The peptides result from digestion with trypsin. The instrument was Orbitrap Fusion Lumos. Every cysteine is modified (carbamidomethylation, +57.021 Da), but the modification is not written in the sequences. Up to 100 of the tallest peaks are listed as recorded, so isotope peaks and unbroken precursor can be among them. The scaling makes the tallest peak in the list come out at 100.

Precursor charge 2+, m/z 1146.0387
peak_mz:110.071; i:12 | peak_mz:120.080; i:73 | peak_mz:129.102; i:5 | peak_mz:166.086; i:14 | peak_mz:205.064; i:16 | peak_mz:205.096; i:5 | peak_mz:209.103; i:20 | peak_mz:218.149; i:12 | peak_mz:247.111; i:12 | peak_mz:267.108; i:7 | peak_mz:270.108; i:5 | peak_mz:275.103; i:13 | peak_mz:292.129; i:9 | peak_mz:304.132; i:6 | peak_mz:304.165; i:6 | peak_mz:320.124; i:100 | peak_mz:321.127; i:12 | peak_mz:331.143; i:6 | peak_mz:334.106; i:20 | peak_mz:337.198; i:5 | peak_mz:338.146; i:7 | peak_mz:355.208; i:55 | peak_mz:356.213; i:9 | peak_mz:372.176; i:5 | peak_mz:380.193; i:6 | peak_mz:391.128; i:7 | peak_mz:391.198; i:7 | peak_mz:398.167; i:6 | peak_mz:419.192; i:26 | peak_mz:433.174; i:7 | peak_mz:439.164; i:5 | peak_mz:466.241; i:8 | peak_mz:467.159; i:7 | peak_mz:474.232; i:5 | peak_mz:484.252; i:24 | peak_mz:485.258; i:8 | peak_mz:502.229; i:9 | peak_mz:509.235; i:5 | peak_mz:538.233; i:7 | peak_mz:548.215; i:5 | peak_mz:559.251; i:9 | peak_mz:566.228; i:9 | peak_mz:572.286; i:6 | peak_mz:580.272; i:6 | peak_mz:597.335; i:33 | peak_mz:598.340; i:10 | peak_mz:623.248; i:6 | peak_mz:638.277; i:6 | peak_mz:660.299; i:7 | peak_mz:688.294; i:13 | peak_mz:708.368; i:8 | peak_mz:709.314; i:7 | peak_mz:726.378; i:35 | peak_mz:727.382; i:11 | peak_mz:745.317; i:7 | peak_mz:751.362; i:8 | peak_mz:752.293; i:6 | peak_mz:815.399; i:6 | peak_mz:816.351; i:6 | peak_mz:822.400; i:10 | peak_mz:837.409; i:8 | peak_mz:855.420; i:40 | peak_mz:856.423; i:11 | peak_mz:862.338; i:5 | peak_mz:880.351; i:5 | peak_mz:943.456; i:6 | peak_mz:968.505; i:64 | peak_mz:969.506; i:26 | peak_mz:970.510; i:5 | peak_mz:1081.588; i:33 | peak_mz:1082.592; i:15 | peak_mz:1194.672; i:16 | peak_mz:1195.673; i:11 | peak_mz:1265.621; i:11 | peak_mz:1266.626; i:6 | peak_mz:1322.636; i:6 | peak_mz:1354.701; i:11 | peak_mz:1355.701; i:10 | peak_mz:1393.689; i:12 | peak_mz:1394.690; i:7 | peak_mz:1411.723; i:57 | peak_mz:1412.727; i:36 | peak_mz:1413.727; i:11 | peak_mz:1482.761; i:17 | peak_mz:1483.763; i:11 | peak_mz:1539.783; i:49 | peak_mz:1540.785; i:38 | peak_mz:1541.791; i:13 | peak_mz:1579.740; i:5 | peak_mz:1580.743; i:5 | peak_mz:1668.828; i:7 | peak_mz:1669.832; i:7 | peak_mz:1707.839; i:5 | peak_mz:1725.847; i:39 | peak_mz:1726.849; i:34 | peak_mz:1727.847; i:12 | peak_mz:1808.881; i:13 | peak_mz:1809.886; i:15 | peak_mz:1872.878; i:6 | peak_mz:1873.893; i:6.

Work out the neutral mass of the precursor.
The m/z less the proton mass (1.00728), all multiplied by 2, is 2290.063 Da.

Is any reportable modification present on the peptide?
Yes. To be listed: oxidation on M5.

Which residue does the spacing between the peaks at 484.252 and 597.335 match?
Gap 113.083: leucine or isoleucine (L/I), residue mass 113.084.

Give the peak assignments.
218.15: y2 | 355.21: y3 | 484.25: y4 | 597.34: y5 | 726.38: y6 | 855.42: y7 | 968.51: y8 | 1081.59: y9 | 1194.67: y10 | 1354.70: y11 | 1411.72: y12 | 1482.76: y13 | 1539.78: y14 | 1668.83: y15 | 1725.85: y16 | 1872.88: y17 | 320.12: b3 | 419.19: b4 | 566.23: b5 | 623.25: b6 | 752.29: b7 | 880.35: b9 | 129.10: y1-H2O | 337.20: y3-H2O | 466.24: y4-H2O | 708.37: y6-H2O | 837.41: y7-H2O | 1707.84: y16-H2O | 1808.88: y17-CH4SO | 502.23: b5-CH4SO | 548.22: b5-H2O | 559.25: b6-CH4SO | 688.29: b7-CH4SO | 745.32: b8-CH4SO | 816.35: b9-CH4SO | 862.34: b9-H2O | 292.13: a3 | 391.20: a4 | 538.23: a5 | 205.06: int M(ox)G | 205.10: int GF | 209.10: int HA | 247.11: int VM(ox) | 267.11: int EH | 304.13: int VM(ox)G | 304.17: int GFV | 331.14: int GCL | 334.11: int M(ox)GE | 338.15: int EHA | 372.18: int LEE | 380.19: int LEH | 391.13: int M(ox)GEG | 433.17: int VM(ox)GE | 485.26: int ILEE | 509.24: int ELEH | 110.07: immonium H | 120.08: immonium F | 321.13: b3 iso1 | 356.21: y3 iso1 | 598.34: y5 iso1 | 727.38: y6 iso1 | 856.42: y7 iso1 | 969.51: y8 iso1 | 970.51: y8 iso2 | 1082.59: y9 iso1 | 1195.67: y10 iso1 | 1355.70: y11 iso1 | 1412.73: y12 iso1 | 1413.73: y12 iso2 | 1483.76: y13 iso1 | 1540.79: y14 iso1 | 1541.79: y14 iso2 | 1669.83: y15 iso1 | 1726.85: y16 iso1 | 1727.85: y16 iso2 | 1809.89: y17-CH4SO iso1 | 1873.89: y17 iso1

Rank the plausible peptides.
DGFVM(ox)GEGAGCLILEELEHAK (firm)

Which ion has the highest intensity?
The ion observed at m/z 320.124 is b3. It represents the first 3 residues (DGF), charge 1+.